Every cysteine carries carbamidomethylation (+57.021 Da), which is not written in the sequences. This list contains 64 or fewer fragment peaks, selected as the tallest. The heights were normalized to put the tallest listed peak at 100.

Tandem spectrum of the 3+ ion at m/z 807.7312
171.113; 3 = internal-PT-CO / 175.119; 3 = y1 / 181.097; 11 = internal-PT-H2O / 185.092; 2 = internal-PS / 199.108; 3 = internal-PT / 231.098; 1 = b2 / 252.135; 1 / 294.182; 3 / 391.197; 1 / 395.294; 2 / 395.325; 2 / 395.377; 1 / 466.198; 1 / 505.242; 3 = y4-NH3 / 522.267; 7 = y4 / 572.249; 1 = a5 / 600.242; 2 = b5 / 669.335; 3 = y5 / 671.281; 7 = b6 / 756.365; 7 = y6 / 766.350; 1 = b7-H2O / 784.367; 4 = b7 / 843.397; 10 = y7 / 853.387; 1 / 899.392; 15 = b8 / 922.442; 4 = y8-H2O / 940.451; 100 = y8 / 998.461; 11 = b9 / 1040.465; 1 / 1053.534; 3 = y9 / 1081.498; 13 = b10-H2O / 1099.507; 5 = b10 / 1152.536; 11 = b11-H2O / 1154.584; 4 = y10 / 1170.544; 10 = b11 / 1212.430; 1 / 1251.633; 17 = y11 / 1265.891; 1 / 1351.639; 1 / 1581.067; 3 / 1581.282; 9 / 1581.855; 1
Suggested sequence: TETMHALDVTAPTLPSSFPSYR
ID confidence: 99%
Other possibilities: none
Modifications: none; Molecular formula: C107H165N27O35S; Monoisotopic mass: 2420.1682 Da; Error: +1.5 ppm; Share of listed intensity explained: 89%; Cleavages seen: 16 of 21; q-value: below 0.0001; Protein match: Rna-binding protein 12 (Sh3/ww domain anchor protein in the nucleus) (Swan), putative (G4LZ44); Position in protein: 108-129; Observed mass: 2420.172 Da

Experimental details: The biological material was derived from Schistosoma mansoni. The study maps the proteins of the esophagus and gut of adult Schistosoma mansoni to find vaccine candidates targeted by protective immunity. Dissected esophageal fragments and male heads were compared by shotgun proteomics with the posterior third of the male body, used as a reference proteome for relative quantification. Recorded for this sample: material: esophageal fragment; time: adult, 45 days after mouse infection. Proteolysis: trypsin.